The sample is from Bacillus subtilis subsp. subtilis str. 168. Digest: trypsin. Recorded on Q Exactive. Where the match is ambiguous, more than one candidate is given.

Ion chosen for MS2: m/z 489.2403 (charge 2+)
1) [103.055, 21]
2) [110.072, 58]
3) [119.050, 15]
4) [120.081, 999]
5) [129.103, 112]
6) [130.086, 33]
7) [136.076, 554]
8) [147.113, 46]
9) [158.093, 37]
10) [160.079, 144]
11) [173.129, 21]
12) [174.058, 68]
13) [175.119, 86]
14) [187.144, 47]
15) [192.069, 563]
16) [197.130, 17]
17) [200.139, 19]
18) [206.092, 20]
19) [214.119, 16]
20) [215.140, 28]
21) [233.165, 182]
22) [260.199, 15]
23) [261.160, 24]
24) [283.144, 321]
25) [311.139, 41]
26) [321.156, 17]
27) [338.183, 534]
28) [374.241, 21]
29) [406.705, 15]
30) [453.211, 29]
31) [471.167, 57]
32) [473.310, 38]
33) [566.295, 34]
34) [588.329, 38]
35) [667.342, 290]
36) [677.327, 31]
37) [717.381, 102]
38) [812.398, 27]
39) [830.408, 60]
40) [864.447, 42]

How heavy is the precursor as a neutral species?
976.466 Da, the result of (m/z minus 1.00728) times 2.

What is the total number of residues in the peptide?
7 residues in total.

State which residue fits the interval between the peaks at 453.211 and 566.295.
A residue mass of 113.084, that of leucine or isoleucine (L/I), matches the observed gap of 113.084.

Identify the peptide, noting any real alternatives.
FYTLDYR (99%)

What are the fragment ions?
175.119: y1 +R
338.183: y2 +Y
453.211: y3 +D
566.295: y4 +L
667.342: y5 +T
830.408: y6 +Y
311.139: b2 +FY
158.093: y1-17
321.156: y2-17
812.398: y6-18
406.705: y6-18^2
283.144: a2
187.144: int TL-28
197.130: int TL-18
215.140: int TL
120.081: F immonium
136.076: Y immonium

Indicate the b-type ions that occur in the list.
b2.

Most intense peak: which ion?
The peak at m/z 120.081 is F immonium: the immonium ion of phenylalanine.

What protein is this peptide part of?
NAD-dependent malic enzyme 2 (maeA, P45868), residues 352 to 358.

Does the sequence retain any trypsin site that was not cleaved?
Count: 0.